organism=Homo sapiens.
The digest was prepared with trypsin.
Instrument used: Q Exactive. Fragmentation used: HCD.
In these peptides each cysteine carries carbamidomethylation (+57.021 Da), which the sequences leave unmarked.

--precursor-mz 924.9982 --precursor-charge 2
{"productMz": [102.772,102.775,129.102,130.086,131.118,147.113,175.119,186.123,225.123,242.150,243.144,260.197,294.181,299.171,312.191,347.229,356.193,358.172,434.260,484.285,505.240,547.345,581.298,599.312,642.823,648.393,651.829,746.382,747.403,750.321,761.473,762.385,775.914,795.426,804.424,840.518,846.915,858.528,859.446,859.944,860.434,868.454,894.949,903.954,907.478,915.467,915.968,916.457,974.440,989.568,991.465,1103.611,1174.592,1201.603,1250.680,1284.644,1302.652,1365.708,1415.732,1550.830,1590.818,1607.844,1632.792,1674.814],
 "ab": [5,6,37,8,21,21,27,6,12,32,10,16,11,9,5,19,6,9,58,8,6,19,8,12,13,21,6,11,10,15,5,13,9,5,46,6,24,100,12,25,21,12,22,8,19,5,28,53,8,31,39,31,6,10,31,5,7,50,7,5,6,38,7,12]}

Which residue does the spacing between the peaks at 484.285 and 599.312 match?
It works out to 115.027, which fits aspartate (D) (residue mass 115.027).

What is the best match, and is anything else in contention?
LQGGKDFNMPLTISSLK (0.99)

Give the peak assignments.
858.528 [y8], 434.260 [y4], 1365.708 [y12], 804.424 [y15++], 991.465 [b9], 1607.844 [y15], 129.102 [y1-H2O], 242.150 [b2], 1103.611 [y10], 1250.680 [y11], 989.568 [y9], 859.944 [y16-NH3++], 648.393 [y6], 147.113 [y1], 547.345 [y5], 347.229 [y3], 260.197 [y2], 642.823 [b12-H2O++], 599.312 [b6], 859.446 [y16-H2O++], 225.123 [b2-NH3], 868.454 [y16++], 294.181 [internal PLT-H2O], 746.382 [b7], 1201.603 [b11], 243.144 [internal GGK], 747.403 [y13++], 775.914 [y14++], 299.171 [b3], 358.172 [internal GGKD], 130.086 [y1-NH3], 581.298 [b6-H2O], 974.440 [b9-NH3], 484.285 [b5], 1415.732 [b13], 1302.652 [b12], 505.240 [internal KDFN], 1590.818 [y15-NH3], 186.123 [internal GK], 651.829 [b12++], 356.193 [b4], 840.518 [y8-H2O], 1284.644 [b12-H2O], 312.191 [internal PLT], 761.473 [y7], 1550.830 [y14], 795.426 [y15-H2O++]

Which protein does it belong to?
PDZ and LIM domain protein 5 (PDLIM5, Q96HC4), residues 18 to 34.

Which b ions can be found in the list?
b2, b3, b4, b5, b6, b7, b9, b11, b12 and b13.